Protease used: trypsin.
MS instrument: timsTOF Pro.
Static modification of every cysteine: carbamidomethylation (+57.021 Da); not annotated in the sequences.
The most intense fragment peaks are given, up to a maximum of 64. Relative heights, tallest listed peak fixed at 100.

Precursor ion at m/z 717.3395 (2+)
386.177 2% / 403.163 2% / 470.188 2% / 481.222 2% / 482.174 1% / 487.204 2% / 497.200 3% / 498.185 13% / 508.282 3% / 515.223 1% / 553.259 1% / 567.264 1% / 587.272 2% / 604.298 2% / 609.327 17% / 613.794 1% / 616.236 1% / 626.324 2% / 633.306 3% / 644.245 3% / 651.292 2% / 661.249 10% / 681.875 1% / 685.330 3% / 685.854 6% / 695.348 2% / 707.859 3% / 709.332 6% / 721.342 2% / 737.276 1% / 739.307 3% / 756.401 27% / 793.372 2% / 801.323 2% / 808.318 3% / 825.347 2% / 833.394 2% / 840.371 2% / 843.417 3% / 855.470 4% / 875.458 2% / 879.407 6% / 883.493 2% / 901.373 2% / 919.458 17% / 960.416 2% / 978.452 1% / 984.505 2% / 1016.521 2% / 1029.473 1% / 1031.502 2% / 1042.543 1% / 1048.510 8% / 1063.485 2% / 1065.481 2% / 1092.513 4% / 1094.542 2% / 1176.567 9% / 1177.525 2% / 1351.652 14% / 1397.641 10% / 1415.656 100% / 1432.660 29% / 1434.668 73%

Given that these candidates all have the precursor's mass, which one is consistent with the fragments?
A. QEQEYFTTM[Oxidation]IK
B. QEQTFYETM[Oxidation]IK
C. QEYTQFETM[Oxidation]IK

QEQEYFTTM[Oxidation]IK, labeled A. b and y ions matched to peaks: 7 for A, 3 for B and 2 for C.

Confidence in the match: secure, 99%
Matched peaks: b4-H2O at 497.200 | b4-NH3 at 498.185 | y4 at 508.282 | y5 at 609.327 | b5-NH3 at 661.249 | y6 at 756.401 | b6-NH3 at 808.318 | b6 at 825.347 | y7-CH4SO at 855.470 | y7 at 919.458 | y8-CH4SO at 984.505 | y8 at 1048.510 | y9 at 1176.567